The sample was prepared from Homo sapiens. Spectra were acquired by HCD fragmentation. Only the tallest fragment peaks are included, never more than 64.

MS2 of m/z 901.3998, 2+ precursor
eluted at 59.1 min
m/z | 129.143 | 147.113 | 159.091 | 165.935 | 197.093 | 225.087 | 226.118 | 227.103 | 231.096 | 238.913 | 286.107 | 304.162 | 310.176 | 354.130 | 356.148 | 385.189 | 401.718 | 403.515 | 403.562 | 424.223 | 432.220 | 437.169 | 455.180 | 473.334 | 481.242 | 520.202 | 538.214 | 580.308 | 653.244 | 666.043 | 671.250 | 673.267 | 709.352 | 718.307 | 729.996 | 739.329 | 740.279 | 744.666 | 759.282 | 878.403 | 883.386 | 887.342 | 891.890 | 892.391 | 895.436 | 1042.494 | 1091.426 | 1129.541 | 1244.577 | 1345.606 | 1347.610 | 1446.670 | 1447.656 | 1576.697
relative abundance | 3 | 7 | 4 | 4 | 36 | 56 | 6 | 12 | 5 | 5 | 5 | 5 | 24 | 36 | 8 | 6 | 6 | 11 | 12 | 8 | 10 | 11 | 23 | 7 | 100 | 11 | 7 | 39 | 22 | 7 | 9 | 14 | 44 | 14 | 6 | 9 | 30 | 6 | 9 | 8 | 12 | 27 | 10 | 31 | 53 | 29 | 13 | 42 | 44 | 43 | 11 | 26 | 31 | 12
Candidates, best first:
#1 PEETTDSFWEVGNYK: high
PTMs: none; Theoretical neutral mass: 1800.7843 Da; Precursor error: +0.4 ppm; Intensity explained: 53%; Bond coverage: 13 of 14
Matched peaks:
y(1): 147.113
Imm-W: 159.091
b(2): 227.103
internal ET: 231.096
y(2): 310.176
b(3): 356.148
y(3): 424.223
y(4): 481.242
y(5): 580.308
b(6): 673.267
y(6): 709.352
y(7)-17: 878.403
prec-18^2+: 892.391
y(7): 895.436
y(8): 1042.494
y(9): 1129.541
y(10): 1244.577
y(11): 1345.606
y(12): 1446.670